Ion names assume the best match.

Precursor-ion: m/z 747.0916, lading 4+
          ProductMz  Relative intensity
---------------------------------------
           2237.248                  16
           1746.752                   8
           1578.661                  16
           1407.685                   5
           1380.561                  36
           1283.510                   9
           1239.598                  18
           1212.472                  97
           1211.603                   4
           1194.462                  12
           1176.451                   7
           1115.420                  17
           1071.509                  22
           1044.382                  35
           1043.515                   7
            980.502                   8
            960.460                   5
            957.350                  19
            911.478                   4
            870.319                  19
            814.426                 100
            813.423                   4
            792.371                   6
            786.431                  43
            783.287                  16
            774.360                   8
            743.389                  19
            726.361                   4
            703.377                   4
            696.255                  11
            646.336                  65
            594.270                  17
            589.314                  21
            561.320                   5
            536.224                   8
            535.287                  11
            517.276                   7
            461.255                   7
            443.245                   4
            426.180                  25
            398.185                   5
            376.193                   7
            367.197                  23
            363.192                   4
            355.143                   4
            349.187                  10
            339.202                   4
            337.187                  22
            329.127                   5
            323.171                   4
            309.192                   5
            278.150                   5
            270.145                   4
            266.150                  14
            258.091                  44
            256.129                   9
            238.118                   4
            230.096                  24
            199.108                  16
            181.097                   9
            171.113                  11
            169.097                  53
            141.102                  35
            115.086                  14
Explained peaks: y4+ (376.19) | y5+ (536.22) | y6+ (696.26) | y7+ (783.29) | y8+ (870.32) | y9+ (957.35) | y10+ (1044.38) | y11+ (1115.42) | y12+ (1212.47) | y13+ (1283.51) | y14+ (1380.56) | y16+ (1578.66) | y18+ (1746.75) | b3+ (461.26) | b4+ (589.31) | b5+ (646.34) | b6+ (743.39) | b7+ (814.43) | b8+ (911.48) | b9+ (1071.51) | b11+ (1239.60) | b13+ (1407.69) | y12-H2O+ (1194.46) | b3-H2O+ (443.25) | b6-NH3+ (726.36) | a4+ (561.32) | a7+ (786.43) | a9+ (1043.52) | a11+ (1211.60) | int(PA-CO) (141.10) | int(PA) (169.10) | int(PT-CO) (171.11) | int(PT-H2O) (181.10) | int(PT) (199.11) | int(PC(cam)-CO) (230.10) | int(PAS-H2O) (238.12) | int(PAS) (256.13) | int(PC(cam)) (258.09) | int(PAP) (266.15) | int(APT) (270.15) | int(GPAP) (323.17) | int(APC(cam)) (329.13) | int(PAPA) (337.19) | int(PC(cam)P) (355.14) | int(PAPT) (367.20) | int(PAPC(cam)) (426.18) | int(PAPAPT) (535.29) | int(PAPC(cam)PA) (594.27)
Ranking:
1) (tmt)-GSSQGPAPC(cam)PAPAPTPAPASSSSC(cam)C(cam)GSGR - confident, 99%
Theoretical neutral mass: 2984.3378 Da
Error: -0.2 ppm
Share of listed intensity explained: 90%
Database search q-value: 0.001
Protein match: Cysteine-rich C-terminal protein 1 (CRCT1, Q9UGL9)
Location: 16-44
Organism: Homo sapiens

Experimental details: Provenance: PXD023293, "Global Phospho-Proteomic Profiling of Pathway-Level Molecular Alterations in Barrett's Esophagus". The analysed material came from Homo sapiens. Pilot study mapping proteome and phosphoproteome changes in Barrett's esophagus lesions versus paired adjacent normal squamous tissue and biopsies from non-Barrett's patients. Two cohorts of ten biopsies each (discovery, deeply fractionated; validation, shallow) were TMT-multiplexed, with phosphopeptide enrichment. Experimental condition: material: esophageal biopsy; multiplexed: Barrett's esophagus, paired adjacent normal and non-Barrett's control biopsies. The protein sample was treated with trypsin for digestion. MS instrument: Q Exactive HF-X. Fragments with a clear isotope pattern were recalculated as singly charged ions.